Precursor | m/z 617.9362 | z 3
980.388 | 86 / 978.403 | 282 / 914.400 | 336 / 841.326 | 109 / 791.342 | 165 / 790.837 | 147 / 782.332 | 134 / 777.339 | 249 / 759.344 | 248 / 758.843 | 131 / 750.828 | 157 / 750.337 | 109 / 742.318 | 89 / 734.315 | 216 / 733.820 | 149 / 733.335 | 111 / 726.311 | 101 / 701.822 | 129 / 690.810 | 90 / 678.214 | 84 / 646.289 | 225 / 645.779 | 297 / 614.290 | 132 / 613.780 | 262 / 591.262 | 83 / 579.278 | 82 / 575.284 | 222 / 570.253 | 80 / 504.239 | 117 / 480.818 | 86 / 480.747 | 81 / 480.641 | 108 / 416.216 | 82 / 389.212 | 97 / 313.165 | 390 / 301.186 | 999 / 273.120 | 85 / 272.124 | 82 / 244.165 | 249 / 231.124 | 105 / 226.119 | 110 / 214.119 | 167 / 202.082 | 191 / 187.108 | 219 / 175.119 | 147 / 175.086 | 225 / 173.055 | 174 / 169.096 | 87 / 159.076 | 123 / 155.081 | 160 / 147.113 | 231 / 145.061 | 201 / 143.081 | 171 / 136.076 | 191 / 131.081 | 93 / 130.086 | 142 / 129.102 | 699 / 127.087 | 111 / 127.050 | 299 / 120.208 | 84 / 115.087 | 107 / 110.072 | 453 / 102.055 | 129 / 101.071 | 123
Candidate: GDVNSAW[Oxidation]KHDM[Oxidation]YDGPK (confidence 0.70); alternatively another sequence or form (confidence 0.30)
Precursor neutral mass: 1850.787 Da
Peak labels: 147.113 = y1, 244.165 = y2, 301.186 = y3, 416.216 = y4, 579.278 = y5, 726.311 = y6, 841.326 = y7, 978.403 = y8, 733.820 = y12++, 790.837 = y13++, 173.055 = b2, 272.124 = b3, 129.102 = y1-H2O, 130.086 = y1-NH3, 777.339 = y7-CH4SO, 914.400 = y8-CH4SO, 645.779 = y10-H2O++, 701.822 = y12-CH4SO++, 758.843 = y13-CH4SO++, 782.332 = y13-NH3++, 145.061 = a2, 273.120 = internal-NSA, 110.072 = imm H, 136.076 = imm Y, 734.315 = y12++ isotope, 791.342 = y13++ isotope

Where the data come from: Species: Drosophila melanogaster. The digesting enzyme was trypsin. Acquired on Q Exactive with HCD.